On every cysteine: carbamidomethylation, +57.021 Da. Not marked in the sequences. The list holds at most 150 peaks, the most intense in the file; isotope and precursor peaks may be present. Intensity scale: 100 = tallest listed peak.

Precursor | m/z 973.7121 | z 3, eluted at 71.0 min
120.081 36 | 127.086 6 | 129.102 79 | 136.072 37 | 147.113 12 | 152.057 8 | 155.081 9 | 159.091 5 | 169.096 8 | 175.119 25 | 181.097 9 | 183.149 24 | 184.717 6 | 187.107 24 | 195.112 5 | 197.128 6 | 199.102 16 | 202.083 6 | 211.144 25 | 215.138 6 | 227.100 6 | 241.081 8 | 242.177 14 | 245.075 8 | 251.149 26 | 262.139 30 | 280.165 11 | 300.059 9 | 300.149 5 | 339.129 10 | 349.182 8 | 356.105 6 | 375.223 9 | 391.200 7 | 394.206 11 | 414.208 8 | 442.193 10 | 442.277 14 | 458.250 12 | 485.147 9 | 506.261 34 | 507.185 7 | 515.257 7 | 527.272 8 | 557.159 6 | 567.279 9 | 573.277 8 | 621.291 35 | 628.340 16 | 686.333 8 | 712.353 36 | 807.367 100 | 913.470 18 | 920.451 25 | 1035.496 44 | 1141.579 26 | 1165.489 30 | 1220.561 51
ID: LKEEEDEYET[Phospho]S[Phospho]GEGQDIWDMLDK [more likely than not]; LKEEEDEY[Phospho]ETS[Phospho]GEGQDIWDMLDK [less likely]; LKEEEDEY[Phospho]ET[Phospho]SGEGQDIWDMLDK [less likely]
From protein: Tyrosyl-DNA phosphodiesterase 1 (TDP1, Q9NUW8)
Fragment ions under the best match: y6 (807.37); y1-H2O (129.10); y10 (1220.56); y5 (621.29); y4 (506.26); b9 (1165.49); y2 (262.14); y7 (920.45); y1 (147.11); y3 (375.22); W immonium (159.09)

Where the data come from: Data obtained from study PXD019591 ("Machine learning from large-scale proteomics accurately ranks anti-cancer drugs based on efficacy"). The sample originates from Homo sapiens. Recorded for this sample: material: cancer cell line. Enzyme: trypsin. Which instrument? Q Exactive Plus.